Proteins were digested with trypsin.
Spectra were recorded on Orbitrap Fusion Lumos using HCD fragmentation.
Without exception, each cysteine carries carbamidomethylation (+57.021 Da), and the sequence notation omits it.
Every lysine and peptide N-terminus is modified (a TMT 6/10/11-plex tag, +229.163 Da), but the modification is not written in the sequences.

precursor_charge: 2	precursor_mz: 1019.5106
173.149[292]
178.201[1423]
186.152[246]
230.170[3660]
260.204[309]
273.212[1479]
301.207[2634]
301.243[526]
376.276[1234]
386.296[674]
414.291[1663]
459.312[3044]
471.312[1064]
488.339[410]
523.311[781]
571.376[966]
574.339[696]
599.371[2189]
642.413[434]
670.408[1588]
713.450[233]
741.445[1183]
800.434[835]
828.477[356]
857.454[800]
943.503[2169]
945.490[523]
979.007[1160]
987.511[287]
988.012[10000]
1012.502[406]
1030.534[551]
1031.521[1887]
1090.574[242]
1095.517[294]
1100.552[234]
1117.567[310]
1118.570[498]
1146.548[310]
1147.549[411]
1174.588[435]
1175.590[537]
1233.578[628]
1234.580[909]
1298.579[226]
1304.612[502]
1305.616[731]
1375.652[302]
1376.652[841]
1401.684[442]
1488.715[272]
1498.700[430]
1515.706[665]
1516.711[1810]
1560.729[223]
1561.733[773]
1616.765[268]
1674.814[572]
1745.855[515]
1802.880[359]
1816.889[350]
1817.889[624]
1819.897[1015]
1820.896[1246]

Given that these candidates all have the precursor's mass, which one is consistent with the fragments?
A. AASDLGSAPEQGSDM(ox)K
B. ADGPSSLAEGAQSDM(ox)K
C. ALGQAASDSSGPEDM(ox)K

Choose C, ALGQAASDSSGPEDM(ox)K. Matched b and y ions by option: 4 for A, 5 for B and 15 for C.

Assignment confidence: 0.99
Peaks accounted for:
- intact tag, 230.17
- y2-CH4SO, 459.31
- b1, 301.21
- b4, 599.37
- b8, 943.50
- y8-CH4SO, 1031.52
- b2, 414.29
- b5, 670.41
- a1, 273.21
- y1, 376.28
- b6, 741.45
- b3, 471.31
- a4, 571.38
- y10-CH4SO 13C, 1234.58
- y5-CH4SO, 800.43
- y6-CH4SO, 857.45
- y2, 523.31
- y11-CH4SO 13C, 1305.62
- y3-CH4SO, 574.34
- a2, 386.30
- b14, 1515.71
- y10-CH4SO, 1233.58
- b9, 1030.53
- b11 13C, 1175.59
- y11-CH4SO, 1304.61
- b11, 1174.59
- a5, 642.41
- y9-CH4SO 13C, 1147.55
- b7, 828.48
- b10, 1117.57
- y9-CH4SO, 1146.55
- y12-CH4SO, 1375.65
- y8, 1095.52
- p-CH4SO^2+, 987.51
- a6, 713.45
- y14-CH4SO, 1560.73